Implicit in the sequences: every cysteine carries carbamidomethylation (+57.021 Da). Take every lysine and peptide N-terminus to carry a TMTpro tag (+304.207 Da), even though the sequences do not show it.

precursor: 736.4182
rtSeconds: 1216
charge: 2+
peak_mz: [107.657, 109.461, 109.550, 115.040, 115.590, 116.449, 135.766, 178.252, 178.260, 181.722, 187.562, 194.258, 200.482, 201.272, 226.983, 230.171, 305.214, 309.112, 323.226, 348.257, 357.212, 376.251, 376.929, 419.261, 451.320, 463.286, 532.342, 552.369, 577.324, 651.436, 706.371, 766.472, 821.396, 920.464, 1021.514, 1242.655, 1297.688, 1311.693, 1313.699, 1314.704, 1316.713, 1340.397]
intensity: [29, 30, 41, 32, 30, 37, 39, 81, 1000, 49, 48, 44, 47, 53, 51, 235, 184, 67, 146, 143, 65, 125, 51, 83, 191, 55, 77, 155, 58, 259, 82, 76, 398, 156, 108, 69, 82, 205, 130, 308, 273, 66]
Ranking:
#1 ASNEDVTK	0.99
Formula: C50[13C]14H108N12[15N]4O22; Calculated mass: 1470.8175 Da; Precursor mass error: +2.9 ppm; Bond coverage: 7 of 7; Protein: PC4 and SFRS1-interacting protein (Psip1, Q99JF8); Protein positions: 128-135; Protein's organism: Mus musculus; Precursor neutral mass: 1470.822 Da
Interpreted peaks:
| m/z | ion |
|---|---|
| 821.396 | b5 |
| 651.436 | y3 |
| 451.320 | y1 |
| 305.214 | tag ion |
| 920.464 | b6 |
| 552.369 | y2 |
| 348.257 | a1 |
| 376.251 | b1 |
| 1021.514 | b7 |
| 706.371 | b4 |
| 766.472 | y4 |
| 577.324 | b3 |
| 463.286 | b2 |

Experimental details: The material is from Mus musculus. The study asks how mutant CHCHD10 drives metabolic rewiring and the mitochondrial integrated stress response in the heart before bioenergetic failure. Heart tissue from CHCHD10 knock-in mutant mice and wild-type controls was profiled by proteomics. Recorded for this sample: material: heart. The peptides result from digestion with trypsin. For these measurements the instrument was Orbitrap Fusion Lumos and fragmentation was done by HCD.